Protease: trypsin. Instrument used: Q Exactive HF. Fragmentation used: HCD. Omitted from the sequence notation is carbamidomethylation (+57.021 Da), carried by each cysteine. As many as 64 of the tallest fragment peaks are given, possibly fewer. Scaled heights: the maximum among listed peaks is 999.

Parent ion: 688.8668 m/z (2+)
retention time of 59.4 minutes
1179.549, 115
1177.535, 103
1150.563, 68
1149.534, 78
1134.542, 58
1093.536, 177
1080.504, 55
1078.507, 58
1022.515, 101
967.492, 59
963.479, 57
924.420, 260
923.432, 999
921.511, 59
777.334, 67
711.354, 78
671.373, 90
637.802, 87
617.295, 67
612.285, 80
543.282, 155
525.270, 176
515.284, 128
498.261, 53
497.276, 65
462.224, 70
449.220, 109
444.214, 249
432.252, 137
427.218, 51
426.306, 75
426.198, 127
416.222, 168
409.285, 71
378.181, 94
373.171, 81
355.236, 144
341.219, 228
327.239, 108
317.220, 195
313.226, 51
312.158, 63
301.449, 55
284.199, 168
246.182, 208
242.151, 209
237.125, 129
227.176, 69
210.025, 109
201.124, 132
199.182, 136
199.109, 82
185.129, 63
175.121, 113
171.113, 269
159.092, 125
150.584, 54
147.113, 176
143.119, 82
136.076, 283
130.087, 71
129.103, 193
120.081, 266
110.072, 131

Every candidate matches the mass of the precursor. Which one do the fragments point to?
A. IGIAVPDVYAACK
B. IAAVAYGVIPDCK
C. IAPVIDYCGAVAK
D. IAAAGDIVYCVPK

Choice A (IGIAVPDVYAACK). Matching the b and y ions to the spectrum gives 12 for A, 4 for B, 3 for C and 2 for D.

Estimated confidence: 99%
Fragment assignments: y1 at 147.11, y3 at 378.18, y4 at 449.22, y5 at 612.29, y6 at 711.35, y8 at 923.43, y8^2 at 462.22, y9 at 1022.52, y10 at 1093.54, b2 at 171.11, b3 at 284.20, b4 at 355.24, y1-18 at 129.10, y1-17 at 130.09, a2 at 143.12, a4 at 327.24, internal GIA at 242.15, internal VPD at 312.16, internal GIAV at 341.22, internal PDVYAA at 617.30, imm. Y at 136.08